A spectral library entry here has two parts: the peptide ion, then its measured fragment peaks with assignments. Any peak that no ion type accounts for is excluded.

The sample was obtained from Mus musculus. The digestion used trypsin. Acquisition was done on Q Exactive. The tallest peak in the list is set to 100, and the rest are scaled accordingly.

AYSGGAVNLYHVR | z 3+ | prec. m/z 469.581
110.07	21	Imm-H
112.09	2	Imm-R-NH3
136.08	100	Imm-Y
145.06	6	int SG
158.09	4	y1-NH3
175.12	18	y1
186.09	4	int GGA
200.14	4	int NL-CO
202.08	21	int SGG
206.13	2	y3++
207.11	45	a2
228.14	4	int NL
235.11	8	b2
273.12	13	int SGGA
274.19	6	y2
301.13	3	int YH
327.20	2	int VNL
344.20	5	y5++
401.23	2	y6++
411.25	10	y3
543.30	3	y10++
574.31	16	y4
687.40	8	y5
784.42	4	y6-NH3
801.44	24	y6
900.51	9	y7
Conf.: 99%

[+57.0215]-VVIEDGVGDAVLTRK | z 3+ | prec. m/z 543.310
129.10	100	a1
130.09	2	y1-NH3
147.11	3	y1
173.06	2	int DG
185.17	6	int VI-CO
197.13	3	int LT-H2O
213.16	3	int VI
215.14	10	int LT
228.17	54	a2
243.14	8	int IE
244.10	3	int GDA
256.17	19	b2
272.13	4	int DGV
284.09	2	int EDG-H2O
302.10	4	int EDG
303.22	2	y2
358.16	3	int IED
369.25	4	b3
387.24	2	y3-NH3
401.17	2	int EDGV
404.26	8	y3
415.18	4	int IEDG
430.25	4	y8++
508.30	4	y10++
517.35	17	y4
565.82	6	y11++
616.42	9	y5
621.33	3	y12-H2O++
630.34	6	y12++
686.88	13	y13++
736.42	3	y14++
802.48	5	y7
841.50	2	y8-H2O
859.50	30	y8
958.57	3	y9
1015.60	8	y10
1130.63	8	y11
1259.66	4	y12
Conf.: 85%

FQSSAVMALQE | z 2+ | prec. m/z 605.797
84.05	32	Imm-E-H2O
86.10	100	Imm-L/I
101.07	31	Imm-Q
102.06	7	Imm-E
104.05	20	Imm-M
120.08	51	Imm-F
130.05	12	y1-H2O
148.06	21	y1
157.13	13	int AL-CO
175.09	5	int MA-CO
185.13	7	int AL
203.09	7	int MA
228.10	9	int SSA-H2O
240.13	6	int SAV-H2O
242.15	20	int LQ
246.11	6	int SSA
258.11	55	y2-H2O
258.15	5	int SAV
259.09	34	y2-NH3
276.12	15	y2
276.14	8	b2
302.15	5	int AVM
363.17	5	b3
372.18	7	y3-NH3
389.20	4	y3
521.24	4	b5
574.26	3	y5-NH3
591.28	4	y5
602.30	5	b6-H2O
620.31	11	b6
751.35	5	b7
804.37	3	b8-H2O
822.39	6	b8
Conf.: 99%